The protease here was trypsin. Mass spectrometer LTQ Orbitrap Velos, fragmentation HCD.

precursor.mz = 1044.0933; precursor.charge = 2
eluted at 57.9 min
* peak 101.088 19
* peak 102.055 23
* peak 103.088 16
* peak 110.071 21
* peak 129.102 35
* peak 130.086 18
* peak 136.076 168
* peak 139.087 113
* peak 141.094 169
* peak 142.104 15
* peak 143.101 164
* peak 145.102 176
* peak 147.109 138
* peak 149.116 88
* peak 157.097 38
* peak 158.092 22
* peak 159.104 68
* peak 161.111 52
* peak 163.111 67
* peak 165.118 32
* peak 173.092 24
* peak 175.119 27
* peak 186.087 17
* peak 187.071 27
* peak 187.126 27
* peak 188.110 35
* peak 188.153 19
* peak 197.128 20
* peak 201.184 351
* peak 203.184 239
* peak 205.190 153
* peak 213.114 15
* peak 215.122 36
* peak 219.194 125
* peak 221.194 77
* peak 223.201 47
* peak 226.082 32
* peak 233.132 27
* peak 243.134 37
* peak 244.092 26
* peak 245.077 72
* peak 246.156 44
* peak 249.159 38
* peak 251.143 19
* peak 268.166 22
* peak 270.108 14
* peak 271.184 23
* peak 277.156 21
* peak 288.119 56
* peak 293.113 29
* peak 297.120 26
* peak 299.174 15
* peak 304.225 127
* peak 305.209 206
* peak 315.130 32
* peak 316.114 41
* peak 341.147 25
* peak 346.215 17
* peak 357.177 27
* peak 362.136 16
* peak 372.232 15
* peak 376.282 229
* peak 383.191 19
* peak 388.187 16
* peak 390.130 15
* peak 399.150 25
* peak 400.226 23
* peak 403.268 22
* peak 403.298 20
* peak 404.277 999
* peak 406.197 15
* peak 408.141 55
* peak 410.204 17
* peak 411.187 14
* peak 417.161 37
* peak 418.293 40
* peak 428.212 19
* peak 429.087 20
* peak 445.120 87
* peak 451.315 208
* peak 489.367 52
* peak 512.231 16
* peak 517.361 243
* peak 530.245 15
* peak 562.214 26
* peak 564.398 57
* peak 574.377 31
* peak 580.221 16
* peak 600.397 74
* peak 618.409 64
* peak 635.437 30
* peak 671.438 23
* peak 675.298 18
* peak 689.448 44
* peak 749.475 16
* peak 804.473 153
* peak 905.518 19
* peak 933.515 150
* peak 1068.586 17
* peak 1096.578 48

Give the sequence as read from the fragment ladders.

A neutral mass of 2086.172 Da follows from the precursor at m/z 1044.0933 with charge 2+.

We read the y series from the C-terminus, starting from water plus a proton (19.018):
y1 451.315: +432.297 = K(+304.21)
y2 564.398: +113.083 = L/I
y3 635.437: +71.039 = A
y4 749.475: +114.038 = N
From the final y ion to the whole peptide (MH+): 1337.70 = a stretch of undetermined residues

b-ion ladder, read starting at the N-terminus, from a single proton (1.007):
b1 404.277: +403.270 = V with the terminal +304.21
b2 517.361: +113.084 = L/I
b3 618.409: +101.048 = T
b4 689.448: +71.039 = A
b5 804.473: +115.025 = D
b6 933.515: +129.042 = E
b7 1096.578: +163.063 = Y

Between the cleavages of b 1096.578 and y 749.475, by the precursor mass: 242.13 = possibly E + L/I

Combined: (+304.21)-VLTADEY<gap 242.13>NALK(+304.21). These steps give only the mass of each gap. L is written for L/I.

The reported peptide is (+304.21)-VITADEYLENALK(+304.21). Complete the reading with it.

242.13 Da is LE, whose residues add up to 242.127.
Whole peptide: calculated 2086.177 Da, measured 2086.172.

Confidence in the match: secure
Fragment matches:
imm. E	102.055
imm. Y	136.076
int. TAD-H2O	270.108
int. TAD	288.119
int. ENA-H2O	297.120
int. NAL	299.174
cleaved tag	305.209
int. ENA	315.130
int. ADE	316.114
int. LEN	357.177
a1	376.282
int. EYL-H2O	388.187
int. DEY-H2O	390.130
b1	404.277
int. EYL	406.197
int. DEY	408.141
int. TADE	417.161
int. LENA	428.212
y1	451.315
a2	489.367
b2	517.361
y2	564.398
b3-H2O	600.397
b3	618.409
y3	635.437
b4-H2O	671.438
b4	689.448
y4	749.475
b5	804.473
a6	905.518
b6	933.515
a7	1068.586
b7	1096.578